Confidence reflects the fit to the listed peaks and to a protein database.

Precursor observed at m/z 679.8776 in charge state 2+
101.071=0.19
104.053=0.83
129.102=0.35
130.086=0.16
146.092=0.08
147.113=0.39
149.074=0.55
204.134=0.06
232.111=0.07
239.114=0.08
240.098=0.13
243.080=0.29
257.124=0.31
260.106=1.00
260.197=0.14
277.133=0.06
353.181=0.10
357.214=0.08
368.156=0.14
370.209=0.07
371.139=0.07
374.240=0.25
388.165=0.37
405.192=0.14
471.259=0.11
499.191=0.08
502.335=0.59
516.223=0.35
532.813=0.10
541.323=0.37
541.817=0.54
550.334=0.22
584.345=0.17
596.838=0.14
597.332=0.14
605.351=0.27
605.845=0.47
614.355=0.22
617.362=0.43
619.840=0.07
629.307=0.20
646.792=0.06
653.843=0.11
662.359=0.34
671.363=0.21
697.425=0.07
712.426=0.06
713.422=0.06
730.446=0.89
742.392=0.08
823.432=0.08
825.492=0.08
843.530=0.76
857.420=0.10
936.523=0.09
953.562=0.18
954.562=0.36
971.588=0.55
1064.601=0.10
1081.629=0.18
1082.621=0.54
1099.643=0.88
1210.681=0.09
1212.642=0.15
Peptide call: MQQQILDKNIK
How sure: toss-up
Not ruled out: MQQQILDKNLK, toss-up
Explained peaks, taking the likeliest candidate:
101.071=0.19 <immonium Q>
104.053=0.83 <immonium M>
129.102=0.35 <y1-H2O>
130.086=0.16 <y1-NH3>
146.092=0.08 <unassigned>
147.113=0.39 <y1>
149.074=0.55 <unassigned>
204.134=0.06 <unassigned>
232.111=0.07 <a2>
239.114=0.08 <unassigned>
240.098=0.13 <unassigned>
243.080=0.29 <b2-NH3>
257.124=0.31 <internal-QQ>
260.106=1.00 <b2>
260.197=0.14 <y2>
277.133=0.06 <unassigned>
353.181=0.10 <unassigned>
357.214=0.08 <y3-NH3>
368.156=0.14 <unassigned>
370.209=0.07 <internal-QQI>
371.139=0.07 <b3-NH3>
374.240=0.25 <y3>
388.165=0.37 <b3>
405.192=0.14 <unassigned>
471.259=0.11 <internal-LDKN>
499.191=0.08 <unassigned>
502.335=0.59 <y4>
516.223=0.35 <b4>
532.813=0.10 <unassigned>
541.323=0.37 <y9-H2O²⁺>
541.817=0.54 <y9-NH3²⁺>
550.334=0.22 <unassigned>
584.345=0.17 <unassigned>
596.838=0.14 <unassigned>
597.332=0.14 <unassigned>
605.351=0.27 <y10-H2O²⁺>
605.845=0.47 <y10-NH3²⁺>
614.355=0.22 <y10²⁺>
617.362=0.43 <y5>
619.840=0.07 <unassigned>
629.307=0.20 <b5>
646.792=0.06 <unassigned>
653.843=0.11 <unassigned>
662.359=0.34 <unassigned>
671.363=0.21 <p-NH3²⁺>
697.425=0.07 <unassigned>
712.426=0.06 <unassigned>
713.422=0.06 <y6-NH3>
730.446=0.89 <y6>
742.392=0.08 <b6>
823.432=0.08 <unassigned>
825.492=0.08 <unassigned>
843.530=0.76 <y7>
857.420=0.10 <b7>
936.523=0.09 <unassigned>
953.562=0.18 <unassigned>
954.562=0.36 <y8-NH3>
971.588=0.55 <y8>
1064.601=0.10 <unassigned>
1081.629=0.18 <y9-H2O>
1082.621=0.54 <y9-NH3>
1099.643=0.88 <y9>
1210.681=0.09 <y10-NH3>
1212.642=0.15 <b10>

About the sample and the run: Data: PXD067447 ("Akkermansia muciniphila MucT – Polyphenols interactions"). The analysed material came from Akkermansia muciniphila ATCC BAA-835. Sample details: strain: MucT (ATCC BAA-835); material: cells; medium: basal medium; treatment: vehicle control; time: 12 h. Proteolytic enzyme: trypsin. MS2 spectra: HCD, acquired on Orbitrap Exploris 480.